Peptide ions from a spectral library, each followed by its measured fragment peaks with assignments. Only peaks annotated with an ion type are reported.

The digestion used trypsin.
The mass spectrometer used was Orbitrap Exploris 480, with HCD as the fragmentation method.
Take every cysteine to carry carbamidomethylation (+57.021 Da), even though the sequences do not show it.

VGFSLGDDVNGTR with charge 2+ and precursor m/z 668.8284
120.080 = 100.00 = Imm-F
129.102 = 40.19 = a2
143.118 = 12.23 = LG-CO internal
157.097 = 12.42 = b2
158.093 = 7.60 = y1-NH3
171.112 = 11.41 = LG internal
173.128 = 26.56 = SL-CO internal
175.119 = 36.11 = y1
177.102 = 6.55 = GF-CO internal
183.113 = 7.47 = SL-H2O internal
201.122 = 22.86 = SL internal
205.098 = 7.76 = GF internal
207.112 = 9.84 = FS-CO internal
215.100 = 8.14 = DV internal
235.106 = 8.14 = FS internal
274.118 = 7.54 = GFS-H2O internal
292.129 = 14.18 = GFS internal
447.225 = 9.62 = y4
546.302 = 14.16 = y5
661.328 = 20.01 = y6
776.351 = 15.12 = y7
833.367 = 78.56 = y8
946.451 = 27.49 = y9
1033.487 = 30.71 = y10
1180.551 = 12.52 = y11
1237.592 = 7.62 = y12
Estimated confidence: 0.99